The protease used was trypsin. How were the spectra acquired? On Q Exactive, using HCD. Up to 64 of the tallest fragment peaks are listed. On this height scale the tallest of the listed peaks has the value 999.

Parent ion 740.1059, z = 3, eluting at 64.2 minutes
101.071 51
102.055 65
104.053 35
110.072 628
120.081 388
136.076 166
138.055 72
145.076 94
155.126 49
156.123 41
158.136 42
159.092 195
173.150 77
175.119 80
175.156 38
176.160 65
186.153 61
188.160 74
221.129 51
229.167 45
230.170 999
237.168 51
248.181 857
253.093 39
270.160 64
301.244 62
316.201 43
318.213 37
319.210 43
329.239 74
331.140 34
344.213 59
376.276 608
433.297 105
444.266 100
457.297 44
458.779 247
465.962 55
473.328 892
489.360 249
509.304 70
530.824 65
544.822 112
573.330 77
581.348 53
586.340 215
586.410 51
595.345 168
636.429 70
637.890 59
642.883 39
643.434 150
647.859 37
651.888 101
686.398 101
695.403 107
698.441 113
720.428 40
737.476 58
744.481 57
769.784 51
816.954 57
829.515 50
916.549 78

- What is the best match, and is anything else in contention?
  [TMT6plex]-VDK[TMT6plex]DTATLSWGLPK[TMT6plex] [99%]

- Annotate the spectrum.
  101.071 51 none
102.055 65 none
104.053 35 none
110.072 628 none
120.081 388 none
136.076 166 none
138.055 72 none
145.076 94 none
155.126 49 none
156.123 41 none
158.136 42 none
159.092 195 imm(W)
173.150 77 none
175.119 80 none
175.156 38 none
176.160 65 none
186.153 61 none
188.160 74 none
221.129 51 none
229.167 45 none
230.170 999 whole tag
237.168 51 y2++
248.181 857 none
253.093 39 none
270.160 64 none
301.244 62 a1+
316.201 43 none
318.213 37 none
319.210 43 none
329.239 74 b1+
331.140 34 internal SWG
344.213 59 none
376.276 608 y1+
433.297 105 none
444.266 100 b2+
457.297 44 none
458.779 247 b4++
465.962 55 none
473.328 892 y2+
489.360 249 none
509.304 70 b5++
530.824 65 none
544.822 112 b6++
573.330 77 none
581.348 53 none
586.340 215 b7-H2O++
586.410 51 y3+
595.345 168 b7++
636.429 70 none
637.890 59 none
642.883 39 b8-H2O++
643.434 150 y4+
647.859 37 none
651.888 101 b8++
686.398 101 b9-H2O++
695.403 107 b9++
698.441 113 none
720.428 40 none
737.476 58 none
744.481 57 none
769.784 51 none
816.954 57 b11++
829.515 50 y5+
916.549 78 b4+

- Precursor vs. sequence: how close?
  Referenced to the computed m/z of 740.1065, the error is -0.8 ppm.

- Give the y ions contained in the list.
  y1, y2, y3, y4 and y5.

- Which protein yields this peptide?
  Neural cell adhesion molecule L1-like protein (CHL1, O00533), residues 927 to 940.

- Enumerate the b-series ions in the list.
  b1, b2, b4, b5, b6, b7, b8, b9 and b11.